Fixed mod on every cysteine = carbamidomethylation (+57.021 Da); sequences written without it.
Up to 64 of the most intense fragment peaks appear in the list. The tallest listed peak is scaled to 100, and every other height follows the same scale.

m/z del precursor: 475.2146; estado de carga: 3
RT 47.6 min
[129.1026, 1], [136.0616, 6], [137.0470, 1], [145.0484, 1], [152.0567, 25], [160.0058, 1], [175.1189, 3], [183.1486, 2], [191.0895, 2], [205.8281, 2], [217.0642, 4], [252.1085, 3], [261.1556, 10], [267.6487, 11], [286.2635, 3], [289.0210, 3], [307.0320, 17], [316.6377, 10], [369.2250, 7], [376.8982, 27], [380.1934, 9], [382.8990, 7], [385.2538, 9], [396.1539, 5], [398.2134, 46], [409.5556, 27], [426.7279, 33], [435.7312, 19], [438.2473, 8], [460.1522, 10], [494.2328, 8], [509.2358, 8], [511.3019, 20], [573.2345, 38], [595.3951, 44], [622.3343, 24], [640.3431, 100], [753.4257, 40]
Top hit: S[Phospho]M[Oxidation]ENLIELHNK
Reliability: 0.99
Molecular formula: C56H95N16O23PS; Error: +0.4 ppm; Matched intensity: 53%; Backbone bonds with an ion: 5 of 10; Source protein: Tubby-related protein 3 (Tulp3, O88413); Position in protein: 372-382; Organism: Mus musculus; Measured neutral mass: 1422.622 Da; Residues the ladder does not order: S1-L5, N10-K11
Fragment assignments:
[129.1026, 1] "y1-H2O", [136.0616, 6] "?", [137.0470, 1] "?", [145.0484, 1] "?", [152.0567, 25] "?", [160.0058, 1] "?", [175.1189, 3] "?", [183.1486, 2] "?", [191.0895, 2] "?", [205.8281, 2] "?", [217.0642, 4] "b2-H3PO4", [252.1085, 3] "internal HN", [261.1556, 10] "y2", [267.6487, 11] "?", [286.2635, 3] "?", [289.0210, 3] "?", [307.0320, 17] "?", [316.6377, 10] "?", [369.2250, 7] "?", [376.8982, 27] "?", [380.1934, 9] "internal ELH", [382.8990, 7] "?", [385.2538, 9] "?", [396.1539, 5] "?", [398.2134, 46] "y3", [409.5556, 27] "?", [426.7279, 33] "?", [435.7312, 19] "?", [438.2473, 8] "?", [460.1522, 10] "b4-H3PO4", [494.2328, 8] "internal ELHN", [509.2358, 8] "?", [511.3019, 20] "y4", [573.2345, 38] "b5-H3PO4", [595.3951, 44] "?", [622.3343, 24] "y5-H2O", [640.3431, 100] "y5", [753.4257, 40] "y6"

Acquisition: Sample: Mus musculus. Sample conditions: extract: TiO2 phosphopeptide enrichment. Digestion enzyme: trypsin. Mass spectrometer: Q Exactive Plus.